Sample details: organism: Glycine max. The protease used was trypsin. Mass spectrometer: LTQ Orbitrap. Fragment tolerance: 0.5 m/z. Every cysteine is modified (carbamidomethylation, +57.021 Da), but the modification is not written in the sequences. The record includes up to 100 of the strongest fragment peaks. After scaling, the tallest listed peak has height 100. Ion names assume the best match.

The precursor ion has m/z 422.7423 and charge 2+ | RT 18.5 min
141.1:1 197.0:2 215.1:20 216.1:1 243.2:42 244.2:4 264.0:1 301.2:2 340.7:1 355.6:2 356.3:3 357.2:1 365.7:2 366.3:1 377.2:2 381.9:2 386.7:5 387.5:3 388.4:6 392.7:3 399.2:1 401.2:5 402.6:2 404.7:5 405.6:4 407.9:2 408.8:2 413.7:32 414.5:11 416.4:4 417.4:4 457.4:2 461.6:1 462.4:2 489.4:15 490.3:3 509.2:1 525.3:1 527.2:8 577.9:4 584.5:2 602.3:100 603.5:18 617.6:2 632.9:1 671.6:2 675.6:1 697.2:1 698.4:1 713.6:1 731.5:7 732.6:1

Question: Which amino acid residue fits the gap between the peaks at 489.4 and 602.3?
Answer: The peaks are 112.9 apart, matching leucine or isoleucine (L/I) with residue mass 113.1.

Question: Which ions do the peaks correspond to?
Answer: [(602.3, "y6"), (243.2, "b2"), (413.7, "p-H2O 2+"), (215.1, "a2"), (489.4, "y5"), (731.5, "y7"), (388.4, "y4"), (356.3, "b3"), (490.3, "y5 iso1"), (584.5, "y6-H2O"), (301.2, "y3"), (732.6, "y7 iso1")]

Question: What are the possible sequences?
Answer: IELTSPGK - confident

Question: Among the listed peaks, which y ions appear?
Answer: y3, y4, y5, y6 and y7.

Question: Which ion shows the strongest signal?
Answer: The annotation at m/z 602.3 is y6, which stands for the last 6 residues (LTSPGK), charge 1+.

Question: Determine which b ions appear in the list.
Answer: b2 and b3.